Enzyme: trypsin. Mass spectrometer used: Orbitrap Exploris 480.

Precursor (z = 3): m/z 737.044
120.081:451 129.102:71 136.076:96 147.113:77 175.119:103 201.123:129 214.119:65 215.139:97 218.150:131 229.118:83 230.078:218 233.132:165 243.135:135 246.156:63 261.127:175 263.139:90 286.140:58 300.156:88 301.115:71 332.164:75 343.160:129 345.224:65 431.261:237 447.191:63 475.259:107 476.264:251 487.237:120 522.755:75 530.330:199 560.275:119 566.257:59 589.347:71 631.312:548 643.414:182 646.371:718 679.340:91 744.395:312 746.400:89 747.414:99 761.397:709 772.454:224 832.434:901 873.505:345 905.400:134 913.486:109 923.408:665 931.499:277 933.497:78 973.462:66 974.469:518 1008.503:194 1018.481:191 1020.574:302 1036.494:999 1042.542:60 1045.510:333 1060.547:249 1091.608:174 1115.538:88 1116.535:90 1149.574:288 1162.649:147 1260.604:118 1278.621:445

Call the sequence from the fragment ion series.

The precursor ion at m/z 737.044 carries charge 3+, so its neutral mass is 2208.110 Da.

y ions read from the C-terminal end; the starting point is water plus a proton (19.018):
y1 175.119: +156.101 = R
y2 246.156: +71.037 = A
y3 345.224: +99.068 = V
y4 476.264: +131.040 = M
y5 589.347: +113.083 = L/I
y6 646.371: +57.024 = G
y7 761.397: +115.026 = D
y8 832.434: +71.037 = A
y9 931.499: +99.065 = V
y10 1060.547: +129.048 = E
Beyond the last y ion, up to the whole peptide (MH+): 1148.57 = residues left unassigned

From a start of one proton (1.007), the b ions read from the N-terminal end:
b? 300.156: +299.149 = a gap that may be L/I + W (this step gives no order)
b? 566.257: +266.101 = a gap that may be E + H (this step gives no order)
b? 679.340: +113.083 = L/I
b? 923.408: +244.068 = a gap that may be D + E (this step gives no order)
b? 1036.494: +113.086 = L/I
b? 1149.574: +113.080 = L/I
b? 1278.621: +129.047 = E

Putting the steps together: {299.149}{266.101}L{244.068}LLEVADGLMVAR. This is not a full sequence. Any L could be I.

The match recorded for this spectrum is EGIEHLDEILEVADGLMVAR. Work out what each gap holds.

299.149 Da is EGI, whose residues add up to 299.148.
266.101 Da is EH, whose residues add up to 266.102.
244.068 Da is DE, whose residues add up to 244.070.
Whole peptide: calculated 2208.110 Da, measured 2208.110.

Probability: 0.99
Ion assignments: 175.12 = y1; 201.12 = internal LD-CO; 215.14 = internal IE-CO; 229.12 = internal LD; 243.14 = internal IE; 246.16 = y2; 286.14 = internal VAD; 300.16 = b3; 343.16 = internal VADG; 345.22 = y3; 476.26 = y4; 566.26 = b5; 589.35 = y5; 646.37 = y6; 679.34 = b6; 761.40 = y7; 832.43 = y8; 905.40 = b8-H2O; 913.49 = y9-H2O; 923.41 = b8; 931.50 = y9; 1008.50 = a9; 1018.48 = b9-H2O; 1036.49 = b9; 1042.54 = y10-H2O; 1060.55 = y10; 1149.57 = b10; 1260.60 = b11-H2O; 1278.62 = b11
Another precursor seems to contribute: M[+15.9949]LADLAINDAAAFTELVNVAK, 3+, precursor 736.05. Ions: 147.11 = y1; 218.15 = y2; 261.13 = b2; 332.16 = b3; 431.26 = y4; 447.19 = b4; 530.33 = y5; 560.28 = b5; 631.31 = b6; 643.41 = y6; 744.40 = b7; 772.45 = y7; 873.51 = y8; 973.46 = b9; 1020.57 = y9; 1091.61 = y10; 1115.54 = b11; 1162.65 = y11